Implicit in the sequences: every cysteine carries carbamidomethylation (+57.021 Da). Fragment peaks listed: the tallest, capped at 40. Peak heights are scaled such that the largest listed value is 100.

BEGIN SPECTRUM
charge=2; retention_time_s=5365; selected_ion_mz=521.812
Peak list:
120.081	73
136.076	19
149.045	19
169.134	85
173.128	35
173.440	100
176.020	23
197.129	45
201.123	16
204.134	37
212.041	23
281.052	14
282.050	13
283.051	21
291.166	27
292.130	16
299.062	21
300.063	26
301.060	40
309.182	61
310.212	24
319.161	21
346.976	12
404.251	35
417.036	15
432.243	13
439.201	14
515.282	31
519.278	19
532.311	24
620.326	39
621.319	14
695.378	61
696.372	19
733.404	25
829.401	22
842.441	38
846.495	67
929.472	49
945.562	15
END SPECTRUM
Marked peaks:
204.134 → y2
319.161 → y3
432.243 → y4
519.278 → y5
620.326 → y6
733.404 → y7
846.495 → y8
945.562 → y9
197.129 → b2
310.212 → b3
169.134 → a2
Ranked matches:
* PVLLTSLDGK | 0.99
Elemental formula: C47H83N11O15
Monoisotopic mass: 1041.6070 Da
Share of listed intensity explained: 31%
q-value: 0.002
Protein match: ATPase family gene 2 protein homolog A (Afg2a, Q3UMC0)
Protein positions: 84-93
Order taken from the database: G9-K10

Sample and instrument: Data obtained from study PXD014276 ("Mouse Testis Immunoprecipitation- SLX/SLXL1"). Derived from Mus musculus. Conditions of this sample: material: testis lysate; treatment: SLX/SLXL1 antibody immunoprecipitation. Proteolysis: trypsin. The data were collected using HCD fragmentation.